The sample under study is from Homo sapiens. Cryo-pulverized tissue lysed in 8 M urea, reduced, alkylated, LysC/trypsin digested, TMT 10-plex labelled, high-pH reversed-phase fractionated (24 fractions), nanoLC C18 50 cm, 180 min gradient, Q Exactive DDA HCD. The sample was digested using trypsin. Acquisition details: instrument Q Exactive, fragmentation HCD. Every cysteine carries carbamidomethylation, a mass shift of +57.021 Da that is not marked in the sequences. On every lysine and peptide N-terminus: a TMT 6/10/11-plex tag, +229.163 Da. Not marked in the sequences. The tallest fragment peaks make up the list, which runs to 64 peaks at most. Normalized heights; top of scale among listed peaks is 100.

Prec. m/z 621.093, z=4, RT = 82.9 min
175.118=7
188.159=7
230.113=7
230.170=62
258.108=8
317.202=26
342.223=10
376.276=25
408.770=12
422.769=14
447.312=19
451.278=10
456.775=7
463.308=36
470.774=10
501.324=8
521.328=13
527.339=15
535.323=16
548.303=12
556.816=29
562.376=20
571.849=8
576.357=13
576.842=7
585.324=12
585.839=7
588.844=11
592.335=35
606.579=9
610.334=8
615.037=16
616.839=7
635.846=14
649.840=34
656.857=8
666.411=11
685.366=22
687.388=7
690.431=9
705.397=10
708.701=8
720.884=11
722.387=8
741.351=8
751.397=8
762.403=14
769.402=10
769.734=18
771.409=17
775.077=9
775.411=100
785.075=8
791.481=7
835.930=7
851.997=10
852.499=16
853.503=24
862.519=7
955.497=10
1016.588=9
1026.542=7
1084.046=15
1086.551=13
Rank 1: SPLRQETQEAPGPREEAK
Confidence: 0.99
Other contenders: n/a
Protein match: Cell growth regulator with EF hand domain protein 1 (CGREF1, Q99674)
Residues the ladder does not order: P2-L3, P11-G12, P13-R14
Peak assignments: 230.170 = whole tag; 592.335 = y9++; 556.816 = y8++; 317.202 = b1; 376.276 = y1; 685.366 = b10++; 447.312 = y2; 771.409 = y12++; 527.339 = b3; 762.403 = b12++; 576.357 = y3; 548.303 = y8-NH3++; 585.324 = b8++; 720.884 = y11++; 666.411 = b4-NH3; 470.774 = b6++; 705.397 = y4; 342.223 = b4++; 656.857 = y10++; 722.387 = y17+++; 687.388 = y4-H2O; 616.839 = precursor-NH3++++; 835.930 = y13++
Apparently also in the isolation window: KQEGPATQVSK (3+), giving 463.308 = y2; 562.376 = y3; 690.431 = y4; 791.481 = y5; 862.519 = y6; 1016.588 = y8